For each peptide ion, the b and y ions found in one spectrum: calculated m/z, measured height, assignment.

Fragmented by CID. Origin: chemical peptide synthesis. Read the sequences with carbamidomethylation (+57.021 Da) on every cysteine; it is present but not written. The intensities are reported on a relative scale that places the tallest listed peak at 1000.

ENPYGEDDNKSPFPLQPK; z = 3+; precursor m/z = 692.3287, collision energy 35
243.158 <10> <y4++>
244.166 <80> <y2+>
291.684 <50> <y5++>
341.146 <10> <b3+>
365.218 <20> <y6++>
372.224 <40> <y3+>
413.745 <510> <y7++>
457.261 <140> <y8++>
485.308 <30> <y4+>
504.209 <160> <b4+>
521.308 <10> <y9++>
561.230 <60> <b5+>
578.330 <60> <y10++>
581.736 <70> <b10++>
582.361 <480> <y5+>
625.252 <190> <b11++>
635.843 <50> <y11++>
673.778 <230> <b12++>
729.429 <260> <y6+>
747.313 <30> <b13++>
757.878 <30> <y13++>
786.389 <120> <y14++>
795.839 <20> <b14++>
805.300 <70> <b7+>
826.482 <1000> <y7+>
852.381 <20> <b15++>
867.920 <50> <y15++>
913.514 <230> <y8+>
916.447 <600> <y16++>
920.327 <140> <b8+>
964.937 <20> <b17++>
973.468 <20> <y17++>
1155.652 <10> <y10+>
1249.497 <30> <b11+>

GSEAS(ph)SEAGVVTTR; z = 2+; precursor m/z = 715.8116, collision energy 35
276.167 <70> <y2+>
345.140 <130> <b4+>
352.208 <10> <y7++>
377.214 <460> <y3+>
416.730 <30> <y8++>
460.246 <180> <y9++>
476.283 <1000> <y4+>
512.139 <40> <b5+>
543.745 <50> <y10++>
575.351 <140> <y5+>
579.264 <50> <y11++>
599.171 <40> <b6+>
632.373 <480> <y6+>
687.301 <610> <y13++>
703.410 <410> <y7+>
728.213 <10> <b7+>
799.251 <30> <b8+>
832.452 <210> <y8+>
856.272 <40> <b9+>
919.484 <280> <y9+>
955.340 <120> <b10+>
1054.409 <100> <b11+>
1155.457 <10> <b12+>
1256.504 <20> <b13+>

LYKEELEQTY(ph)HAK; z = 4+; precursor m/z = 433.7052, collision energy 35
277.155 <30> <b2+>
332.171 <10> <b5++>
350.147 <20> <y5++>
355.209 <20> <y3+>
357.162 <20> <y8+++>
388.713 <60> <b6++>
400.176 <10> <y9+++>
405.250 <90> <b3+>
414.176 <30> <y6++>
478.697 <40> <y7++>
485.889 <290> <y11+++>
505.557 <10> <b11+++>
517.264 <10> <b8++>
529.236 <30> <b12+++>
534.292 <190> <b4+>
535.239 <90> <y8++>
540.243 <1000> <y12+++>
598.238 <20> <y4+>
599.761 <20> <y9++>
663.335 <20> <b5+>
664.282 <70> <y10++>
699.286 <20> <y5+>
728.329 <10> <y11++>
809.861 <10> <y12++>

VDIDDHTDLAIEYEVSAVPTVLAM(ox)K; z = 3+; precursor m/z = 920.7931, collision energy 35
365.185 <20> <y3+>
478.269 <70> <y4+>
558.241 <10> <b5+>
566.326 <20> <y11++>
577.338 <10> <y5+>
630.847 <10> <y12++>
669.315 <30> <b12++>
695.299 <20> <b6+>
750.846 <10> <b13++>
775.438 <920> <y7+>
776.900 <350> <y14++>
796.347 <20> <b7+>
815.368 <300> <b14++>
833.442 <20> <y15++>
864.902 <390> <b15++>
874.507 <300> <y8+>
908.418 <530> <b16++>
943.936 <300> <b17++>
945.544 <570> <y9+>
983.016 <10> <y18++>
993.471 <1000> <b18++>
1024.458 <30> <b9+>
1032.576 <350> <y10+>
1033.540 <160> <y19++>
1092.521 <20> <b20++>
1095.495 <40> <b10+>
1102.069 <40> <y20++>
1131.644 <70> <y11+>
1142.055 <190> <b21++>
1159.583 <10> <y21++>
1198.597 <80> <b22++>
1208.579 <80> <b11+>
1234.116 <50> <b23++>
1260.687 <30> <y12+>
1273.638 <10> <y23++>
1307.633 <30> <b24++>
1337.622 <40> <b12+>
1423.750 <10> <y13+>
1500.685 <10> <b13+>
1629.728 <30> <b14+>

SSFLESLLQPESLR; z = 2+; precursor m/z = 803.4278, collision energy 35
375.235 <20> <y3+>
435.224 <10> <b4+>
504.278 <20> <y4+>
564.266 <30> <b5+>
601.330 <1000> <y5+>
651.298 <20> <b6+>
716.396 <20> <y12++>
729.389 <470> <y6+>
764.383 <120> <b7+>
842.473 <310> <y7+>
877.467 <270> <b8+>
955.557 <50> <y8+>
1005.525 <420> <b9+>
1042.589 <100> <y9+>
1171.632 <40> <y10+>
1231.620 <20> <b11+>
1431.737 <10> <b13+>

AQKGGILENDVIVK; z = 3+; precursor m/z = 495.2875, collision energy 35
147.113 <50> <y1+>
200.103 <140> <b2+>
229.670 <20> <y4++>
246.181 <140> <y2+>
278.166 <40> <b6++>
328.198 <80> <b3+>
334.708 <280> <b7++>
344.205 <90> <y6++>
359.265 <250> <y3+>
385.219 <190> <b4+>
399.229 <370> <b8++>
408.727 <250> <y7++>
442.241 <100> <b5+>
456.251 <390> <b9++>
458.334 <280> <y4+>
465.269 <650> <y8++>
513.764 <90> <b10++>
521.811 <50> <y9++>
550.322 <30> <y10++>
555.325 <580> <b6+>
563.299 <80> <b11++>
573.361 <210> <y5+>
578.832 <50> <y11++>
619.841 <130> <b12++>
642.880 <630> <y12++>
668.409 <300> <b7+>
669.375 <350> <b13++>
687.404 <1000> <y6+>
706.909 <170> <y13++>
797.452 <70> <b8+>
816.446 <670> <y7+>
911.495 <20> <b9+>
929.530 <70> <y8+>